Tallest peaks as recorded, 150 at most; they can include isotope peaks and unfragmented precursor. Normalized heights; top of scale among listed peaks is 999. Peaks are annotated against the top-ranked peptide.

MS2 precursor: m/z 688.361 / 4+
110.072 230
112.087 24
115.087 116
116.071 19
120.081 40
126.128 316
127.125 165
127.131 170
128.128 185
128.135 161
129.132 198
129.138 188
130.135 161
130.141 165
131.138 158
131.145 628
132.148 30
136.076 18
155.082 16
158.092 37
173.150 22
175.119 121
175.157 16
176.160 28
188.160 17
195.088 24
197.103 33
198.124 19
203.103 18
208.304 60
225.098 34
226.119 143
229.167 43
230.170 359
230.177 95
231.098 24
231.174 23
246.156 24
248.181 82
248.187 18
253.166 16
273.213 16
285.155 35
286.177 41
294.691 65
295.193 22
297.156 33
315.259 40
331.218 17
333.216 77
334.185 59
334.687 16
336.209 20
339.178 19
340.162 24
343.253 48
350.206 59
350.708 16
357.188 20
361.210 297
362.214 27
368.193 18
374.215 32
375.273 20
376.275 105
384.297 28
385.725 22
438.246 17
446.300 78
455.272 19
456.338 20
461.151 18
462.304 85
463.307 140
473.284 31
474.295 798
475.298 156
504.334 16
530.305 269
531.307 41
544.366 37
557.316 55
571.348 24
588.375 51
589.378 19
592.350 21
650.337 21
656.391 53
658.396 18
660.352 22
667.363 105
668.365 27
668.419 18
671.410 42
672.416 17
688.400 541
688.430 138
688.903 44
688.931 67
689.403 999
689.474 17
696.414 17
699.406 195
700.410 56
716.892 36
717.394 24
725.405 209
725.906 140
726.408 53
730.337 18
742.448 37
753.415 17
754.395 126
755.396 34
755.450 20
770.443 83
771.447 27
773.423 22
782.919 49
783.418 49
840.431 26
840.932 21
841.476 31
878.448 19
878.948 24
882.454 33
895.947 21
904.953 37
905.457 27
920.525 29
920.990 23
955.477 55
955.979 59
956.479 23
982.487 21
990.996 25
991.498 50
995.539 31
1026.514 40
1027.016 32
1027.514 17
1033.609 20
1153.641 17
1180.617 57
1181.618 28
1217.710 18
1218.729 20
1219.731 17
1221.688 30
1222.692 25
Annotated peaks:
474.295  b2
131.145  tag reporter
230.170  tag ion
126.128  tag reporter
361.210  b1
530.305  y5
110.072  immonium H
725.405  y13^2+
129.132  tag reporter
699.406  b4
129.138  tag reporter
128.128  tag reporter
127.131  tag reporter
130.141  tag reporter
127.125  tag reporter
128.135  tag reporter
130.135  tag reporter
131.138  tag reporter
475.298  b2 isotope
226.119  int(PQ)
725.906  y13^2+ isotope
754.395  y7
175.119  y1
667.363  y6
770.443  b5
446.300  a2
333.216  a1
955.979  y17^2+ isotope
334.185  y6^2+
1180.617  y11
700.410  b4 isotope
955.477  y17^2+
726.408  y13^2+ 2nd isotope
991.498  y18^2+ isotope
782.919  y14^2+
783.418  y14^2+ isotope
671.410  a4
531.307  y5 isotope
1026.514  y19^2+
904.953  y16^2+
158.092  y1-NH3
742.448  a5
716.892  y13-NH3^2+
285.155  int(GVQ)
755.396  y7 isotope
225.098  int(SH)
197.103  int(SH-CO)
882.454  y8
297.156  int(PQA)
1027.016  y19^2+ isotope
374.215  y3
473.284  y4
841.476  b6
995.539  y9
132.148  tag reporter isotope
1181.618  y11 isotope
771.447  b5 isotope
668.365  y6 isotope
905.457  y16^2+ isotope
362.214  b1 isotope
840.431  y15^2+
990.996  y18^2+
112.087  immonium R-NH3
246.156  y2
717.394  y13-NH3^2+ isotope
878.948  b14^2+ isotope
571.348  b3
195.088  int(HG)
231.098  int(TE)
956.479  y17^2+ 2nd isotope
231.174  tag ion isotope
660.352  y12-NH3^2+
840.932  y15^2+ isotope
895.947  y16-H2O^2+
650.337  y6-NH3
982.487  y18-NH3^2+
357.188  y3-NH3
455.272  y4-H2O
198.124  int(PQ-CO)
878.448  b14^2+
368.193  int(PQAA)
203.103  int(TE-CO)
461.151  int(TEDD)
1027.514  y19^2+ 2nd isotope
672.416  a4 isotope
753.415  b5-NH3
334.687  y6^2+ isotope
Match: [+229.1629]-MLPQAATEDDIRGQLQSHGVQAR, 99%
Modifications: a TMT 6/10/11-plex tag on the N-terminus | Molecular formula: C112[13C]4H193N36[15N]O38S | Calculated monoisotopic mass: 2749.4133 Da | Backbone bonds with an ion: 20 of 22 | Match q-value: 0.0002 | Organism: Homo sapiens | Observed mass: 2749.415 Da | Order taken from the database: I11-R12, G13-Q14

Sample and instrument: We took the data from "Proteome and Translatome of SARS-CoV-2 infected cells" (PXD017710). This sample is of Homo sapiens origin. Conditions of this sample: run type: fraction series; material: cells; fraction: 5. Enzyme used for proteolysis: trypsin. The mass spectrometer used was Q Exactive HF, with HCD as the fragmentation method.